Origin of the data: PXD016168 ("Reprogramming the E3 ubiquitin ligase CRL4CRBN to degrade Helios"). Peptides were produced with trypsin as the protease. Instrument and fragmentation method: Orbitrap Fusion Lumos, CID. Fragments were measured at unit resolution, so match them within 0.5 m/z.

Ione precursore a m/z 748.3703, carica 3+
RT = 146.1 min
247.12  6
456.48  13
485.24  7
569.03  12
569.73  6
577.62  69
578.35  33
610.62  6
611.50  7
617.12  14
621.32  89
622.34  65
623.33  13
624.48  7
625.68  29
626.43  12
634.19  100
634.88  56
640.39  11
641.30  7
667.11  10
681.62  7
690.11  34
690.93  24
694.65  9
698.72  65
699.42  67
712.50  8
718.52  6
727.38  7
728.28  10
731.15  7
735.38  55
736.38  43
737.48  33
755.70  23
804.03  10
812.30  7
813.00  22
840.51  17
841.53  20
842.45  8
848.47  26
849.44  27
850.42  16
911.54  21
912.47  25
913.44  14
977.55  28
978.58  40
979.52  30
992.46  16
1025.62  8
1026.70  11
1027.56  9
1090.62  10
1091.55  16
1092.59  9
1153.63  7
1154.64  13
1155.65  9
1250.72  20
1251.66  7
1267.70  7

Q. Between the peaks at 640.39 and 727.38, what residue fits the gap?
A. Between the peaks lies a gap of 86.99, matching serine (S), for which the residue mass is 87.03.

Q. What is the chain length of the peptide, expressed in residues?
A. Residue count: 17.

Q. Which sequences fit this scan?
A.
1) [TMT6plex]-SC[Carbamidomethyl]YSLANQLELNPDFSR (very strong)

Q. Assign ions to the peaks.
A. 456.48 [b6 2+], 577.62 [b8 2+], 621.32 [y5], 634.19 [b9 2+], 640.39 [b3], 667.11 [y11 2+], 698.72 [b10 2+], 699.42 [a4], 727.38 [b4], 735.38 [y6], 840.51 [b5], 848.47 [y7], 911.54 [b6], 977.55 [y8], 1025.62 [b7], 1090.62 [y9], 1153.63 [b8]

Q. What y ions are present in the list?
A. y5, y6, y7, y8, y9 and y11.

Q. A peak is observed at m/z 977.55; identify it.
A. At m/z 977.55: y8, corresponding to the last 8 residues (ELNPDFSR), charge 1+.

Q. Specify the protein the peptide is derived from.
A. Glycogen debranching enzyme (AGL, P35573), residues 171 to 187.